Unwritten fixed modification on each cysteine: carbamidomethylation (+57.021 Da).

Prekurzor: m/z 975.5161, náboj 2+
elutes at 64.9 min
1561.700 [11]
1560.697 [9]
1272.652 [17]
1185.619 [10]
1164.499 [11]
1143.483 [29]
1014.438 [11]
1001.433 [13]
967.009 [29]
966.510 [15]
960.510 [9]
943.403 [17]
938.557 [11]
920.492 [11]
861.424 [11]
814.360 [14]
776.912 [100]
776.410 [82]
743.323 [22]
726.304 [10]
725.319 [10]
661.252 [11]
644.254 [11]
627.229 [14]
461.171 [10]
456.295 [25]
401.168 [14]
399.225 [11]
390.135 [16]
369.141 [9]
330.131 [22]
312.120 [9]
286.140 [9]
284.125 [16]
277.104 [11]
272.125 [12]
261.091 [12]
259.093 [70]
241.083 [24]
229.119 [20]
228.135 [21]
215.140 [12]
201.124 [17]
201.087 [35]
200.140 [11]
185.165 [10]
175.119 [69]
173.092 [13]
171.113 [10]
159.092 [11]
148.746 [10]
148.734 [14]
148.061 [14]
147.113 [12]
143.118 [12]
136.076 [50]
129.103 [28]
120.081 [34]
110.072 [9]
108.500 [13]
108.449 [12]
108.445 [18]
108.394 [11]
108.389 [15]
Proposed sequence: IGLDYVSCSPFRVPIAR - 90%
Mods: only the fixed ones; Chemical formula: C88H140N24O24S; Mass error: -0.8 ppm; Bonds covered: 4 of 16; Observed mass: 1949.018 Da
What each peak is:
1561.700 [11] "n/a"
1560.697 [9] "n/a"
1272.652 [17] "y11-17"
1185.619 [10] "y10-17"
1164.499 [11] "n/a"
1143.483 [29] "n/a"
1014.438 [11] "n/a"
1001.433 [13] "n/a"
967.009 [29] "p-17^2"
966.510 [15] "p-18^2"
960.510 [9] "n/a"
943.403 [17] "n/a"
938.557 [11] "y8-17"
920.492 [11] "n/a"
861.424 [11] "n/a"
814.360 [14] "n/a"
776.912 [100] "y13^2+i"
776.410 [82] "y13^2"
743.323 [22] "n/a"
726.304 [10] "n/a"
725.319 [10] "n/a"
661.252 [11] "n/a"
644.254 [11] "n/a"
627.229 [14] "n/a"
461.171 [10] "n/a"
456.295 [25] "y4"
401.168 [14] "n/a"
399.225 [11] "b4"
390.135 [16] "n/a"
369.141 [9] "n/a"
330.131 [22] "n/a"
312.120 [9] "n/a"
286.140 [9] "internal-GLD"
284.125 [16] "n/a"
277.104 [11] "n/a"
272.125 [12] "n/a"
261.091 [12] "n/a"
259.093 [70] "n/a"
241.083 [24] "n/a"
229.119 [20] "n/a"
228.135 [21] "n/a"
215.140 [12] "n/a"
201.124 [17] "n/a"
201.087 [35] "n/a"
200.140 [11] "n/a"
185.165 [10] "n/a"
175.119 [69] "y1"
173.092 [13] "n/a"
171.113 [10] "b2"
159.092 [11] "n/a"
148.746 [10] "n/a"
148.734 [14] "n/a"
148.061 [14] "n/a"
147.113 [12] "n/a"
143.118 [12] "a2"
136.076 [50] "imm Y"
129.103 [28] "n/a"
120.081 [34] "imm F"
110.072 [9] "n/a"
108.500 [13] "n/a"
108.449 [12] "n/a"
108.445 [18] "n/a"
108.394 [11] "n/a"
108.389 [15] "n/a"

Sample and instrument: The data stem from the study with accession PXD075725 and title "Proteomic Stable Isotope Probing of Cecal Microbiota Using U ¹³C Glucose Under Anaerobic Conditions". Experimental condition: organism: mouse cecal microbiota; treatment: 100% U-13C glucose labelling; medium: deoxygenated M9 medium with 0.3 g/L sodium thioglycolate; setting: anaerobic incubation. The digesting enzyme was trypsin. The instrument was Orbitrap Fusion Lumos, and the fragmentation method was HCD.